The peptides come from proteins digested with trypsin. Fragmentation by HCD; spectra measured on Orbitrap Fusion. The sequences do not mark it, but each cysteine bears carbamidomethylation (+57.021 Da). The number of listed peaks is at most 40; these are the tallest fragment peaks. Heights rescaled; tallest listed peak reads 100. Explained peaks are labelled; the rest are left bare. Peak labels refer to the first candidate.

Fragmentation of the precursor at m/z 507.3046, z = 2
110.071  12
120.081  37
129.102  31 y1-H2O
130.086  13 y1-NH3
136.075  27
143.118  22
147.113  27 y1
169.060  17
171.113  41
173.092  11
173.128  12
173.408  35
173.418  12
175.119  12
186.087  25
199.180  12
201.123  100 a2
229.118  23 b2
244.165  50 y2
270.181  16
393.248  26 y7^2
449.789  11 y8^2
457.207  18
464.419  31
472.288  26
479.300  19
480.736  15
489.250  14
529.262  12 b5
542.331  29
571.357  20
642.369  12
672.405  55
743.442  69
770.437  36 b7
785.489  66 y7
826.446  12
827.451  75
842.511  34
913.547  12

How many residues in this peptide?
Its length is 9 residues.

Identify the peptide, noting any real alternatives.
- DISNVKIPK | almost certain, 98%

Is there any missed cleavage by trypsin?
1 skipped, after K6.

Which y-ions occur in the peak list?
y1, y2, y7 and y8.

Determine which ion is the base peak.
The identity of the m/z 201.123 peak is a2: the first 2 residues (DI), charge 1+, minus CO.

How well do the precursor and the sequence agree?
The calculated m/z is 507.3031, so the error is +2.9 ppm.